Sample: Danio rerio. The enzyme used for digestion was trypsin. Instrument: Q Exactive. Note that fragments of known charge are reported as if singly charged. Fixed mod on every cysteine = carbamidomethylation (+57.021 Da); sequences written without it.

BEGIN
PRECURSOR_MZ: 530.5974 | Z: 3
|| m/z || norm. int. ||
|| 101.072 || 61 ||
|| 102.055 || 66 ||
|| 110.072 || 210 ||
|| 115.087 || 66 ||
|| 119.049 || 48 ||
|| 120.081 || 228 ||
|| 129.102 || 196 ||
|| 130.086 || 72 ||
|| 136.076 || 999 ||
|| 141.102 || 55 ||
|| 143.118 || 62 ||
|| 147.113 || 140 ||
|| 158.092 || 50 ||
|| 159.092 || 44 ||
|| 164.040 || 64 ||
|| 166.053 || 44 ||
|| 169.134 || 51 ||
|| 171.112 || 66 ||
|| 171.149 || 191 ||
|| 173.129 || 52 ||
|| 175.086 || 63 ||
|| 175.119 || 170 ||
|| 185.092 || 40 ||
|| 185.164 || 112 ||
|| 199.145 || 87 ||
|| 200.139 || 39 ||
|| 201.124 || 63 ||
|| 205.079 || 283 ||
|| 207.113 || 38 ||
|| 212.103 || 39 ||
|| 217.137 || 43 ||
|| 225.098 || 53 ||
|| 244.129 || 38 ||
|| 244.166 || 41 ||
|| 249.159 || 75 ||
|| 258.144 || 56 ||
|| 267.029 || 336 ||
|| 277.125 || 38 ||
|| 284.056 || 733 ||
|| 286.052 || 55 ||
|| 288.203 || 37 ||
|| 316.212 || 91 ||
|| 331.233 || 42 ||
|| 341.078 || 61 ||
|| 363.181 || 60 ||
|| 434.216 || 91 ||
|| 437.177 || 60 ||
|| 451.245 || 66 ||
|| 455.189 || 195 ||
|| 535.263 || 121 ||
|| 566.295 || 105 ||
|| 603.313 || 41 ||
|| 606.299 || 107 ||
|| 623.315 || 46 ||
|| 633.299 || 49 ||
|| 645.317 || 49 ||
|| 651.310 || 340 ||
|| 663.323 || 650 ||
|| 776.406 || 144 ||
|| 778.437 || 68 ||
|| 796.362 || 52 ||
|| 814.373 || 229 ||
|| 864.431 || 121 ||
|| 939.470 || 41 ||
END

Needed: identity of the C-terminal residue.
Residue: arginine (R).

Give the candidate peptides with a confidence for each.
  HSETPVYLGATAGMR	0.99

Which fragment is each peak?
102.055,immonium E
110.072,immonium H
136.076,immonium Y
143.118,int(LG-CO)
158.092,y1-NH3
171.112,int(LG)
175.119,y1
225.098,b2
244.129,int(ATA)
363.181,y3
434.216,y4
437.177,b4-H2O
455.189,b4
535.263,y5
606.299,y6
623.315,a6
633.299,b6-H2O
645.317,y7-H2O
651.310,b6
663.323,y7
776.406,y8
796.362,b7-H2O
814.373,b7
939.470,y9

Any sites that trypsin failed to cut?
No missed sites.

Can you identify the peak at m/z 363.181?
The m/z 363.181 peak is y3, meaning the last 3 residues (GMR), charge 1+.